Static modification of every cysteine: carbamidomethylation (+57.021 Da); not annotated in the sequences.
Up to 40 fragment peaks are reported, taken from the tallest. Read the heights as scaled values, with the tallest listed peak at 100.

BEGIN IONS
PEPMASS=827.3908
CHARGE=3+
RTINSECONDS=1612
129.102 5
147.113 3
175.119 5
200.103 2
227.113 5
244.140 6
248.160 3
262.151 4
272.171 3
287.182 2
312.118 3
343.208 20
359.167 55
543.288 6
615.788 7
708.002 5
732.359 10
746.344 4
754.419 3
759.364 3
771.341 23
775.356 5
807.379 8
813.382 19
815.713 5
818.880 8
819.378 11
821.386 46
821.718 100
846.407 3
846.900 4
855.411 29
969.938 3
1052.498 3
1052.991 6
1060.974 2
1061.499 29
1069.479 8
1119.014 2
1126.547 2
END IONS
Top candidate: SRDPWEPPREGREESEAEAPR
Confidence: 99%
Modified residues: none
Formula: C103H158N34O38
Calculated monoisotopic mass: 2479.1476 Da
Precursor error: +1.2 ppm
Bonds covered: 10 of 20
From protein: Nestin (NES, P48681)
Residues: 1161-1181
Protein's organism: Homo sapiens
Neutral mass: 2479.151 Da
Order not shown by the fragments: S1-R2, P4-E6, P7-E10, G11-R12, S15-E16, A17-E18
Peak identities: y1 (175.119), b2-NH3 (227.113), b2 (244.140), y2 (272.171), y3 (343.208), b3 (359.167), y5 (543.288), y11++ (615.788), y18+++ (708.002), b12++ (732.359), y19+++ (746.344), y7 (759.364), b6 (771.341), p-H2O+++ (821.386), p-NH3+++ (821.718), y15-H2O++ (846.407), y15-NH3++ (846.900), y15++ (855.411), y18-H2O++ (1052.498), y18-NH3++ (1052.991), b18-NH3++ (1060.974), y18++ (1061.499), b18++ (1069.479), y19++ (1119.014)

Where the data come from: Organism of origin: Homo sapiens. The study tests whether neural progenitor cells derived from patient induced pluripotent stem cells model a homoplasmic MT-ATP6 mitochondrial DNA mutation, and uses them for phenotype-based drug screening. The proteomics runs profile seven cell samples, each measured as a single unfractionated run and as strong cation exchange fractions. Protease: trypsin. The fragments were produced by HCD.